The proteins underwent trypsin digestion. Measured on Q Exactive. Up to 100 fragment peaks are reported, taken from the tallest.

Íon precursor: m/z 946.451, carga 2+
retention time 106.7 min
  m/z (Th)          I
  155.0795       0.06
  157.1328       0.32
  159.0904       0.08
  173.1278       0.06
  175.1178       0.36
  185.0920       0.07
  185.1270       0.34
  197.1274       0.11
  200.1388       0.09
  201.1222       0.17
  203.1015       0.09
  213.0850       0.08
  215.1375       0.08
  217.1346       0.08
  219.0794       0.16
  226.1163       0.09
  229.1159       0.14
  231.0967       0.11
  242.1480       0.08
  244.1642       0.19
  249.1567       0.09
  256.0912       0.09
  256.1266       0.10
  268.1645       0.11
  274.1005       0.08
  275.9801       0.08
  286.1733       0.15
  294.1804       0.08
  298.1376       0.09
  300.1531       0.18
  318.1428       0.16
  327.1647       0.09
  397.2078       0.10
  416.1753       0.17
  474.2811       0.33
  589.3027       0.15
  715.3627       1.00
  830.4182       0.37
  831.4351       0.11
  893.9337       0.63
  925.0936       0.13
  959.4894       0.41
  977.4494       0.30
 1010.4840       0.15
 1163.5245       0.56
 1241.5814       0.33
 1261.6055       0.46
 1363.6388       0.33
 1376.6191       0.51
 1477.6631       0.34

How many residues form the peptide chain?
A total of 17 residues.

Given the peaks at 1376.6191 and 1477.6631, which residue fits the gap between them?
Taking the difference yields 101.0440, in agreement with threonine (T), residue mass 101.0477.

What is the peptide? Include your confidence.
ALTETDGNMEAAVDWLR
Posterior probability: 0.99

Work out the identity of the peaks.
175.1178 [y1] | 474.2811 [y3] | 589.3027 [y4] | 959.4894 [y8] | 1376.6191 [y12] | 1477.6631 [y13] | 185.1270 [b2] | 286.1733 [b3] | 268.1645 [b3-H2O] | 397.2078 [b4-H2O] | 157.1328 [a2] | 242.1480 [int. AAV] | 256.0912 [int. TDG-H2O] | 274.1005 [int. TDG] | 159.0904 [imm(W)]

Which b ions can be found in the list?
b2 and b3.

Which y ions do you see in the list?
y1, y3, y4, y8, y12 and y13.

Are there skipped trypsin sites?
No site was missed.